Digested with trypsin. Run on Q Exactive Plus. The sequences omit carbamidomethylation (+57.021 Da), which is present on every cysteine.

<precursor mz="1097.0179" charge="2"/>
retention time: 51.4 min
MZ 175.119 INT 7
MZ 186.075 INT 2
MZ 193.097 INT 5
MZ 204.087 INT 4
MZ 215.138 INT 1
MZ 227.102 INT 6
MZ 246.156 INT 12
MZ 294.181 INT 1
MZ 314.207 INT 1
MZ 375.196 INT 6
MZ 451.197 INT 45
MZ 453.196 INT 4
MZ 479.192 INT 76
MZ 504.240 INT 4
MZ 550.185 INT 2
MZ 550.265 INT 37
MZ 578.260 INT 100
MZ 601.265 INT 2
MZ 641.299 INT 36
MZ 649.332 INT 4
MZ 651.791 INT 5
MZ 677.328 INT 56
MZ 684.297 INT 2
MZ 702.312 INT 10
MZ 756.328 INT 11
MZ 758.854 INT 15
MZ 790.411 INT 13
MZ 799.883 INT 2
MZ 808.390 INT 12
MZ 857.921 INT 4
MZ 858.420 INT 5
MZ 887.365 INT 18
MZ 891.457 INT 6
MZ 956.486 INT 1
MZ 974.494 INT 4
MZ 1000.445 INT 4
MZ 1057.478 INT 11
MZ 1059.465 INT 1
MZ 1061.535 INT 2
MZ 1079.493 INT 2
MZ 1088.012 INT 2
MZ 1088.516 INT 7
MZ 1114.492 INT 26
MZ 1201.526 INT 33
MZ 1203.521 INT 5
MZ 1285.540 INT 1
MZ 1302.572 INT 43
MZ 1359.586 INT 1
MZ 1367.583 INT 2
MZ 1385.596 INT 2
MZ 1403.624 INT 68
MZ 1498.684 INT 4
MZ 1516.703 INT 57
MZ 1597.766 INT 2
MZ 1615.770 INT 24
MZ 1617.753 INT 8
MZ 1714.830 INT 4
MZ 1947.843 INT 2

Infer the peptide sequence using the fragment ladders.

Converting the precursor at m/z 1097.0179 (2+) to neutral mass gives 2192.021 Da.

y series, C-terminal residue first, counted from water plus a proton (19.018):
y1 175.119: +156.101 = R
y2 246.156: +71.037 = A
y3 375.196: +129.040 = E
y4 504.240: +129.044 = E
y5 641.299: +137.059 = H
y6 756.328: +115.029 = D
y7 887.365: +131.037 = M
y8 1000.445: +113.080 = L/I
y9 1057.478: +57.033 = G
y10 1114.492: +57.014 = G
y11 1201.526: +87.034 = S
y12 1302.572: +101.046 = T
y13 1403.624: +101.052 = T
y14 1516.703: +113.079 = L/I
y15 1615.770: +99.067 = V
y16 1714.830: +99.060 = V
MH+ minus the last y ion: 478.20 = a gap of unknown composition

b series, read from the N-terminus, starting from a proton (1.007):
b? 479.192: +478.185 = a gap of unknown composition
b? 578.260: +99.068 = V
b? 677.328: +99.068 = V
b? 790.411: +113.083 = L/I
b? 891.457: +101.046 = T

So far the sequence reads [478.185]VVLTTSGGLMDHEEAR, with masses in place of the unread parts. Each L may be isoleucine.

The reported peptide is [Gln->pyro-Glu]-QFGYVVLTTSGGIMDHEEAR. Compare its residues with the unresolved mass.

478.185: [Gln->pyro-Glu]-QFGY, 478.185 by calculation
Total: 2192.021 Da calculated, 2192.021 Da from the precursor.

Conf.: 0.99
Assigned peaks: {"b(5)": 578.26, "b(4)": 479.19, "y(13)": 1403.62, "y(14)": 1516.70, "b(6)": 677.33, "a(4)": 451.20, "y(12)": 1302.57, "a(5)": 550.27, "y(5)": 641.30, "y(11)": 1201.53, "y(10)": 1114.49, "y(15)": 1615.77, "y(7)": 887.37, "y(14)++": 758.85, "b(7)": 790.41, "y(15)++": 808.39, "y(2)": 246.16, "y(6)": 756.33, "y(9)": 1057.48, "y(13)++": 702.31, "y(1)": 175.12, "y(3)": 375.20, "b(8)": 891.46, "y(16)++ 13C": 858.42, "y(12)++": 651.79, "y(16)": 1714.83, "a(6)": 649.33, "b(9)-H2O": 974.49, "y(14)-H2O": 1498.68, "y(16)++": 857.92, "y(4)": 504.24, "y(8)": 1000.45, "y(15)-H2O": 1597.77, "y(11)++": 601.27, "precursor-H2O++": 1088.01, "y(15)-NH3++": 799.88, "b(10)-H2O": 1061.54, "int. LT": 215.14, "y(12)-NH3": 1285.54, "int. VLT": 314.21}